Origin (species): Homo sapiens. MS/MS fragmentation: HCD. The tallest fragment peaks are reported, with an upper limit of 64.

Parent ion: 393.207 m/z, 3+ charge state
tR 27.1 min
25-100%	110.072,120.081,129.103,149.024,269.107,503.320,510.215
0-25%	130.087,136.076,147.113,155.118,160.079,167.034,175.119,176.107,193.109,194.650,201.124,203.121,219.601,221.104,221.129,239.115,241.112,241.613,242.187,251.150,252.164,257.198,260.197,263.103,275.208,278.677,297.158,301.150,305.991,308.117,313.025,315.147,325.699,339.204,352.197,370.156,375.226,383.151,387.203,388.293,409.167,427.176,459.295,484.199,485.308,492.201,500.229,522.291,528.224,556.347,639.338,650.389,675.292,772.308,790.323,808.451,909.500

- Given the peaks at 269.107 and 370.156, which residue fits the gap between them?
  Difference 101.049, in line with threonine (T) (residue mass 101.048).

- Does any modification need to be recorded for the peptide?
  No modifications to list.

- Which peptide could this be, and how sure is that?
  HMTGTFDLKK
Posterior probability: 0.99

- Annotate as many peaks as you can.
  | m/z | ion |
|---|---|
| 110.072 | Imm-H |
| 120.081 | Imm-F |
| 129.103 | y1-H2O |
| 130.087 | y1-NH3 |
| 147.113 | y1 |
| 194.650 | y3++ |
| 241.112 | a2 |
| 242.187 | int. LK |
| 252.164 | y4++ |
| 257.198 | y2-H2O |
| 263.103 | int. FD |
| 269.107 | b2 |
| 275.208 | y2 |
| 325.699 | y5++ |
| 370.156 | b3 |
| 387.203 | prec-H2O+++ |
| 388.293 | y3 |
| 409.167 | b4-H2O |
| 427.176 | b4 |
| 485.308 | y4-H2O |
| 500.229 | a5 |
| 503.320 | y4 |
| 510.215 | b5-H2O |
| 528.224 | b5 |
| 650.389 | y5 |
| 675.292 | b6 |
| 772.308 | b7-H2O |
| 790.323 | b7 |
| 808.451 | y7 |
| 909.500 | y8 |

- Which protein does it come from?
  Serpin A12 (SERPINA12, Q8IW75), residues 312 to 321.

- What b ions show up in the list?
  b2, b3, b4, b5, b6 and b7.

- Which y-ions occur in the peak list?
  y1, y2, y3, y4, y5, y7 and y8.